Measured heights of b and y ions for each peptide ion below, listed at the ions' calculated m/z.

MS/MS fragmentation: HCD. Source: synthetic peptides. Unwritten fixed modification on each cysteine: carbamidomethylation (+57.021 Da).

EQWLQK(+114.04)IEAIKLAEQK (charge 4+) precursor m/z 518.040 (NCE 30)
-----
147.113, int 26 = y1;
258.108, int 26 = b2;
275.171, int 28 = y2;
358.719, int 20 = y6++;
404.214, int 7 = y3;
415.261, int 9 = y7++;
444.188, int 12 = b3;
450.779, int 41 = y8++;
462.277, int 39 = y11+++;
475.251, int 30 = y4;
504.963, int 20 = y12+++;
515.301, int 100 = y9++;
542.658, int 63 = y13+++;
557.272, int 7 = b4;
571.843, int 87 = y10++;
588.335, int 45 = y5;
604.684, int 39 = y14+++;
641.683, int 6 = b15+++;
692.912, int 41 = y11++;
716.430, int 37 = y6;
756.941, int 33 = y12++;
813.483, int 10 = y13++;
829.514, int 7 = y7;
900.551, int 11 = y8;
1029.594, int 14 = y9
-----

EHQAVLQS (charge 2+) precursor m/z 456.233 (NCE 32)
-----
106.050, int 19 = y1;
234.108, int 9 = y2;
267.109, int 25 = b2;
283.140, int 2 = b5++;
395.167, int 32 = b3;
466.204, int 71 = b4;
565.273, int 100 = b5;
678.357, int 29 = b6
-----

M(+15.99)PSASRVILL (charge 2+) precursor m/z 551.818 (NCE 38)
-----
132.102, int 42 = y1;
245.095, int 26 = b2;
245.186, int 30 = y2;
323.652, int 20 = b6++;
332.127, int 4 = b3;
373.187, int 19 = b7++;
429.729, int 7 = b8++;
478.300, int 6 = y9++;
613.440, int 3 = y5;
646.298, int 9 = b6;
700.472, int 32 = y6;
745.366, int 11 = b7;
771.509, int 66 = y7;
858.541, int 100 = y8;
955.594, int 91 = y9;
971.534, int 3 = b9
-----

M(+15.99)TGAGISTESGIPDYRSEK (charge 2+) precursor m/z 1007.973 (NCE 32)
-----
249.090, int 29 = b2;
306.112, int 10 = b3;
363.187, int 5 = y3;
377.149, int 9 = b4;
434.170, int 11 = b5;
547.254, int 7 = b6;
634.286, int 2 = b7;
682.352, int 94 = y5;
734.849, int 4 = y13++;
797.379, int 6 = y6;
819.902, int 3 = y15++;
883.931, int 4 = y17++;
894.432, int 100 = y7;
934.455, int 3 = y18++;
1007.516, int 6 = y8;
1064.537, int 14 = y9;
1121.514, int 3 = b12;
1151.569, int 29 = y10;
1280.612, int 15 = y11;
1381.659, int 18 = y12;
1468.691, int 64 = y13;
1581.776, int 7 = y14;
1638.797, int 12 = y15;
1709.834, int 3 = y16;
1766.856, int 3 = y17
-----

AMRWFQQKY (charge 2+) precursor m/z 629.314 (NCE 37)
-----
182.081, int 30 = y1;
203.085, int 9 = b2;
310.176, int 28 = y2;
359.186, int 58 = b3;
545.265, int 29 = b4;
692.334, int 73 = b5;
820.392, int 100 = b6;
948.451, int 61 = b7;
1076.546, int 10 = b8
-----

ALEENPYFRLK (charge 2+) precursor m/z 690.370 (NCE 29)
-----
147.113, int 6 = y1;
185.128, int 35 = b2;
260.197, int 6 = y2;
314.171, int 23 = b3;
412.245, int 8 = y6++;
416.298, int 10 = y3;
443.214, int 9 = b4;
469.266, int 6 = y7++;
533.788, int 8 = y8++;
557.257, int 7 = b5;
560.775, int 5 = b9++;
563.366, int 10 = y4;
598.309, int 25 = y9++;
654.851, int 10 = y10++;
726.430, int 9 = y5;
823.482, int 100 = y6;
937.525, int 42 = y7;
1066.568, int 27 = y8;
1120.542, int 4 = b9;
1195.611, int 33 = y9;
1233.626, int 4 = b10
-----

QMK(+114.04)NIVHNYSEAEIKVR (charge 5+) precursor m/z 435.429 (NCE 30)
-----
175.119, int 37 = y1;
201.645, int 7 = y3++;
258.187, int 64 = y4++;
260.106, int 5 = b2;
274.187, int 47 = y2;
322.708, int 3 = y5++;
358.227, int 50 = y6++;
402.282, int 100 = y3;
422.748, int 24 = y7++;
449.233, int 76 = y11+++;
466.264, int 45 = y8++;
482.256, int 53 = y12+++;
483.253, int 5 = b7++;
515.366, int 85 = y4;
519.951, int 8 = y13+++;
547.796, int 23 = y9++;
591.286, int 7 = b14+++;
604.817, int 44 = y10++;
644.409, int 47 = y5;
665.322, int 16 = b10++;
673.347, int 46 = y11++;
715.446, int 42 = y6;
722.881, int 14 = y12++;
844.489, int 14 = y7;
931.521, int 30 = y8;
1094.584, int 5 = y9;
1208.627, int 9 = y10
-----

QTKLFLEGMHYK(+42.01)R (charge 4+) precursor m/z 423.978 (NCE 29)
-----
175.119, int 19 = y1;
254.648, int 1 = y3++;
323.177, int 91 = y4++;
345.224, int 25 = y2;
359.183, int 3 = y8+++;
388.697, int 17 = y5++;
417.208, int 84 = y6++;
471.293, int 1 = b4;
481.729, int 100 = y7++;
488.599, int 4 = y11+++;
508.288, int 100 = y3;
538.271, int 87 = y8++;
611.805, int 36 = y9++;
618.361, int 4 = b5;
645.347, int 56 = y4;
668.348, int 19 = y10++;
776.387, int 8 = y5;
833.409, int 30 = y6;
962.451, int 16 = y7;
1075.535, int 5 = y8
-----

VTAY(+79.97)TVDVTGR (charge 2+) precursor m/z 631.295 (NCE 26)
-----
175.119, int 2 = y1;
201.123, int 33 = b2;
232.140, int 11 = y2;
272.160, int 3 = b3;
333.188, int 35 = y3;
432.257, int 21 = y4;
495.718, int 2 = y8++;
515.190, int 20 = b4;
531.237, int 100 = y9++;
547.283, int 42 = y5;
581.761, int 95 = y10++;
616.238, int 6 = b5;
646.352, int 25 = y6;
715.306, int 4 = b6;
747.400, int 51 = y7;
830.333, int 10 = b7;
929.402, int 3 = b8;
990.429, int 51 = y8;
1030.449, int 2 = b9;
1061.466, int 80 = y9;
1162.514, int 9 = y10
-----

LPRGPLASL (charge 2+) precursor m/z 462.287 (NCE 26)
-----
132.102, int 26 = y1;
219.134, int 69 = y2;
261.163, int 1 = b5++;
290.171, int 6 = y3;
317.705, int 3 = b6++;
353.224, int 7 = b7++;
367.245, int 2 = b3;
396.740, int 18 = b8++;
405.745, int 11 = y8++;
424.267, int 1 = b4;
521.319, int 7 = b5;
634.404, int 32 = b6;
705.441, int 100 = b7;
713.430, int 4 = y7;
792.473, int 42 = b8;
810.483, int 17 = y8
-----

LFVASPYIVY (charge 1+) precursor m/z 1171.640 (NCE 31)
-----
182.081, int 5 = y1;
261.160, int 100 = b2;
281.150, int 17 = y2;
360.228, int 64 = b3;
394.234, int 10 = y3;
431.265, int 32 = b4;
518.297, int 34 = b5;
615.350, int 12 = b6;
654.350, int 62 = y5;
741.382, int 7 = y6;
778.413, int 34 = b7;
891.497, int 19 = b8
-----

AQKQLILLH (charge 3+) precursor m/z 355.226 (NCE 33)
-----
110.071, int 35 = immonium H;
156.077, int 100 = y1;
200.103, int 5 = b2;
269.161, int 25 = y2;
328.198, int 2 = b3;
382.245, int 13 = y3;
456.257, int 11 = b4;
495.329, int 5 = y4;
569.341, int 3 = b5;
608.413, int 2 = y5
-----